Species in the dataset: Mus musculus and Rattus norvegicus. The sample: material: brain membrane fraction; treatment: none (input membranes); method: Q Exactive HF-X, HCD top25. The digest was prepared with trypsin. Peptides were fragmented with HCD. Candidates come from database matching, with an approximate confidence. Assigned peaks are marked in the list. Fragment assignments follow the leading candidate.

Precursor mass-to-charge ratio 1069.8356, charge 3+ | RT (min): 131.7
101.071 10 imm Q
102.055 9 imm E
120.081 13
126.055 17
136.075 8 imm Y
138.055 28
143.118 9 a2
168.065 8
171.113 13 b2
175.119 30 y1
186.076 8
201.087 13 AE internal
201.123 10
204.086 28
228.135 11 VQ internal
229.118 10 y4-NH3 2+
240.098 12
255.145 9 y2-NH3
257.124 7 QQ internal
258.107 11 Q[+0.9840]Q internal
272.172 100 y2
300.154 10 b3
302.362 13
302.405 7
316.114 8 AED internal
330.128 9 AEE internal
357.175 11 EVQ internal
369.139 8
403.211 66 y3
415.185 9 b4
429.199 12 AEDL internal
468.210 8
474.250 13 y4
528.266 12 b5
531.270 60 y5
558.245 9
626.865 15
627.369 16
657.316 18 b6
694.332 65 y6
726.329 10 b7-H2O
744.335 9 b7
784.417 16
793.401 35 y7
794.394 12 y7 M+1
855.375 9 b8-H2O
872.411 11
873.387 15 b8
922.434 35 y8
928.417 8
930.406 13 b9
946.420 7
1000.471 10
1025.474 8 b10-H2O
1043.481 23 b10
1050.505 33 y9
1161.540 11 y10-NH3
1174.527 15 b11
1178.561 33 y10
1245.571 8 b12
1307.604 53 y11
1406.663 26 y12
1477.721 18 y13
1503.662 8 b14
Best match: VAEDLESEGLMAEEVQAVQ[+0.9840]QQEVYGAMPR (confidence 0.90)
Elemental formula: C135H215N35O51S2; Cleavages seen: 25 of 28; From protein: Spectrin alpha chain, non-erythrocytic 1 (Sptan1, P16546); Position in protein: 1153-1181